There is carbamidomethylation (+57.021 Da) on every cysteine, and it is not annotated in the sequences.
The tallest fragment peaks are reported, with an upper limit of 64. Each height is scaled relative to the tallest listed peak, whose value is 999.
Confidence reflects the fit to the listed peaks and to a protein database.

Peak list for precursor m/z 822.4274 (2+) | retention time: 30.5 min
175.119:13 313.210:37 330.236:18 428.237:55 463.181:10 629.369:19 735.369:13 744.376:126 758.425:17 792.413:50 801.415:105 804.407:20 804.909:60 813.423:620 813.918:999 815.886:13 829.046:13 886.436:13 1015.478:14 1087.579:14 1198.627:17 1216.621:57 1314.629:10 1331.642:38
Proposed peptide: RRDELSEEINNLR
Probability: 99%
Lower-ranked matches: n/a
Modifications: none | Calculated mass: 1642.8387 Da | Explained intensity: 87% | Cleavages seen: 7 of 12 | Observed mass: 1642.840 Da | Order not shown by the fragments: L5-E7, I9-L12
Explained peaks: y(1) at 175.12, b(2) at 313.21, b(3) at 428.24, y(5) at 629.37, b(12)^2 at 735.37, y(12)^2 at 744.38, y(6) at 758.43, precursor-18^2 at 813.42, precursor-17^2 at 813.92, b(7) at 886.44, b(8) at 1015.48, y(9) at 1087.58, y(10) at 1216.62, y(11)-17 at 1314.63, y(11) at 1331.64

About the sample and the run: Experimental condition: run type: standard. For these spectra the fragmentation method was HCD. Sample: chemically synthesised peptides.